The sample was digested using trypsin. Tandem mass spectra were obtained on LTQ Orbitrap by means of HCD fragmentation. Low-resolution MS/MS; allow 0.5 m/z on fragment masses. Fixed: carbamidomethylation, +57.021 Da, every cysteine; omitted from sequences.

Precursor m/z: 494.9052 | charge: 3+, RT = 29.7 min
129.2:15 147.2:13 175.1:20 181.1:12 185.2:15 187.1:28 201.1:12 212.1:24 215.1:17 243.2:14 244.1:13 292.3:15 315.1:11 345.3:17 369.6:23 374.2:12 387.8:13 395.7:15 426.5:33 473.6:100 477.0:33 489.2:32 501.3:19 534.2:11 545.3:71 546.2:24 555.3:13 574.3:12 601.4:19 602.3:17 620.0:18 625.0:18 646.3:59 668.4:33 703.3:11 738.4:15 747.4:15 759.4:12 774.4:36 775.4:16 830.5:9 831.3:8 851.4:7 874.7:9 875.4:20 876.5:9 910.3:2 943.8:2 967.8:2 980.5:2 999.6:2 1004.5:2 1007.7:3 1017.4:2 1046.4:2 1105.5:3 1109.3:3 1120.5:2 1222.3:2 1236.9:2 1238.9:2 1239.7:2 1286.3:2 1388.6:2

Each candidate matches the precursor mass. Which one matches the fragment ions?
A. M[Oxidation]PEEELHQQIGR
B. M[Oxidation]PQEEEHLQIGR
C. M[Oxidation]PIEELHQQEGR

The answer is A. Looking at matched b and y ions, we get 15 for A, 7 for B and 6 for C.

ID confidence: almost certain, 99%
Labelled peaks:
mz,ion
175.1,y1
345.3,y3
601.4,y5
738.4,y6
369.6,y6++
851.4,y7
426.5,y7++
980.5,y8
555.3,y9++
620.0,y10++
668.4,y11++
374.2,b3
215.1,y2-NH3
1120.5,b9-H2O
489.2,precursor-H2O+++